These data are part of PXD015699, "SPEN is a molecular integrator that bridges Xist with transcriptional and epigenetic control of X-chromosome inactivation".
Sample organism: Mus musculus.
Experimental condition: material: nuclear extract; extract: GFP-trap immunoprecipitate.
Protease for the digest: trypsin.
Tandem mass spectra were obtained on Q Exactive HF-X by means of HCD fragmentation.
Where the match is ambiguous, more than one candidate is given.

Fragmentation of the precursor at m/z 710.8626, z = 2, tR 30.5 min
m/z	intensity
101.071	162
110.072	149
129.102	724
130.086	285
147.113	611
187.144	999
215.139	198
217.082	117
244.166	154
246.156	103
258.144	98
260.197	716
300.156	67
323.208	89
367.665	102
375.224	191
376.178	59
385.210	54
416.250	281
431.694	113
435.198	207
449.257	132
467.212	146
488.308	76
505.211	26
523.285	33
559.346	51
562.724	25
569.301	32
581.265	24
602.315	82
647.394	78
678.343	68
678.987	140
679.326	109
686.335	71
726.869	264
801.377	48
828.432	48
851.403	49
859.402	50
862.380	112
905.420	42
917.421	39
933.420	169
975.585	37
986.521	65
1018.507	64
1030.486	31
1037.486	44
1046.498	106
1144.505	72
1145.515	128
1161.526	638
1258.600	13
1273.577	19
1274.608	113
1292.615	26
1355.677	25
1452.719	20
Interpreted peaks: 147.113 = y1; 260.197 = y2; 375.224 = y3; 488.308 = y4; 559.346 = y5; 986.521 = y9; 435.198 = b3; 367.665 = b6^2; 862.380 = b7; 431.694 = b7^2; 933.420 = b8; 467.212 = b8^2; 1046.498 = b9; 1161.526 = b10; 581.265 = b10^2; 1274.608 = b11; 129.102 = y1-H2O; 130.086 = y1-NH3; 1144.505 = b10-NH3; 905.420 = a8; 1018.507 = a9; 300.156 = int ALD; 101.071 = imm Q
Rank 1: RYDGNQQALDLK (0.99)
Modified residues: none
Theoretical neutral mass: 1419.7106 Da
Share of listed intensity explained: 55%
Taxon: Mus musculus
Measured neutral mass: 1419.711 Da
Residues whose order the peaks leave open: R1-D3, G4-Q6